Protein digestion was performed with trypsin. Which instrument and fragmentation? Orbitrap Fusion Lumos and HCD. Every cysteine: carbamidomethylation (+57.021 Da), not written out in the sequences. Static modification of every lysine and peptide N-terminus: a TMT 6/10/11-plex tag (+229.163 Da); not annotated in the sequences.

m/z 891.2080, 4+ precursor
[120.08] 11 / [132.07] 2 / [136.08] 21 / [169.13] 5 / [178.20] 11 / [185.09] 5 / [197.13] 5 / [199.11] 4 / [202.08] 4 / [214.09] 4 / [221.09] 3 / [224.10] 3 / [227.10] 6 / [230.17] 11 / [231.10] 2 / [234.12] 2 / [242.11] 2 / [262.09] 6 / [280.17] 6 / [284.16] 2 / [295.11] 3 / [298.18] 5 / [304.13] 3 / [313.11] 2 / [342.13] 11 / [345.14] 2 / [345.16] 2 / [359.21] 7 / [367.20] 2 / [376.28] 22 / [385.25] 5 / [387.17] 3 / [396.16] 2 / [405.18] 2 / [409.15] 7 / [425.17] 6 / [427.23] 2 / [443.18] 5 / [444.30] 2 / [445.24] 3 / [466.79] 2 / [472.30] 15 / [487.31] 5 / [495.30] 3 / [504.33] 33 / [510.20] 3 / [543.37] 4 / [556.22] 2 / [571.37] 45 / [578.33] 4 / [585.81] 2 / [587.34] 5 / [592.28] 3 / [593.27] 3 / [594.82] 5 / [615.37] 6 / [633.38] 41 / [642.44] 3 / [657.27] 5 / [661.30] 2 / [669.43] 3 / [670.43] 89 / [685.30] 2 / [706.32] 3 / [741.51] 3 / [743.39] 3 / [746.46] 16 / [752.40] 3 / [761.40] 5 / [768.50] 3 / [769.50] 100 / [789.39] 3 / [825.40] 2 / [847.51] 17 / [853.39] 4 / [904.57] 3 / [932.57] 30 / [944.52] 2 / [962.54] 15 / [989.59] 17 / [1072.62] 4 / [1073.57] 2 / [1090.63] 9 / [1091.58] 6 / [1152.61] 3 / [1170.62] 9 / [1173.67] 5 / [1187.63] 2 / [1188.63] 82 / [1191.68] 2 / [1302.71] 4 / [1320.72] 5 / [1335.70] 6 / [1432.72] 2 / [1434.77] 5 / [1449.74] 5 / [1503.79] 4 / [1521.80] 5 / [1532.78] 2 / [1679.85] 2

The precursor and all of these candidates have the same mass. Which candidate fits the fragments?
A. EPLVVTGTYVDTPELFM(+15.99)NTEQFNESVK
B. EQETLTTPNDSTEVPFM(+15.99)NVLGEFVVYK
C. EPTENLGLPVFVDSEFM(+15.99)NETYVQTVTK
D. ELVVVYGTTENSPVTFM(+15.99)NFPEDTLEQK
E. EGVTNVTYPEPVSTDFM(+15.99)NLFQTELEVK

D, that is, ELVVVYGTTENSPVTFM(+15.99)NFPEDTLEQK.

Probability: 0.99
Labelled peaks: y1 at 376.28, y2 at 504.33, y3 at 633.38, y4 at 746.46, y5 at 847.51, y6 at 962.54, y7 at 1091.58, y8 at 1188.63, y8^2 at 594.82, y9 at 1335.70, y10 at 1449.74, b1 at 359.21, b2 at 472.30, b3 at 571.37, b4 at 670.43, b5 at 769.50, b6 at 932.57, b7 at 989.59, b8 at 1090.63, b9 at 1191.68, b10 at 1320.72, b11 at 1434.77, b12 at 1521.80, y2-NH3 at 487.31, y3-H2O at 615.37, y6-H2O at 944.52, y7-H2O at 1073.57, y8-H2O at 1170.62, y8-H2O^2 at 585.81, y10-NH3 at 1432.72, y11-CH4SO at 1532.78, y12-CH4SO at 1679.85, b8-H2O at 1072.62, b9-H2O at 1173.67, b10-H2O at 1302.71, b12-H2O at 1503.79, a2 at 444.30, a3 at 543.37, a4 at 642.44, a5 at 741.51, a6 at 904.57, internal-PV-CO at 169.13, internal-SP at 185.09, internal-PV at 197.13, internal-PE-CO at 199.11, internal-NS at 202.08, internal-YG at 221.09, internal-PE at 227.10, internal-TE at 231.10, internal-M(+15.99)N at 262.09, internal-PVT-H2O at 280.17, internal-SPV at 284.16, internal-FM(+15.99) at 295.11, internal-PVT at 298.18, internal-PED at 342.13, internal-TEN at 345.14, internal-TFM(+15.99) at 396.16, internal-FM(+15.99)N at 409.15, internal-PEDT at 443.18, internal-PVTF at 445.24, internal-TFM(+15.99)N at 510.20, internal-FM(+15.99)NF at 556.22, internal-PVTFM(+15.99) at 592.28, internal-PEDTLE at 685.30, internal-PVTFM(+15.99)N at 706.32, F immonium at 120.08, Y immonium at 136.08, intact tag at 230.17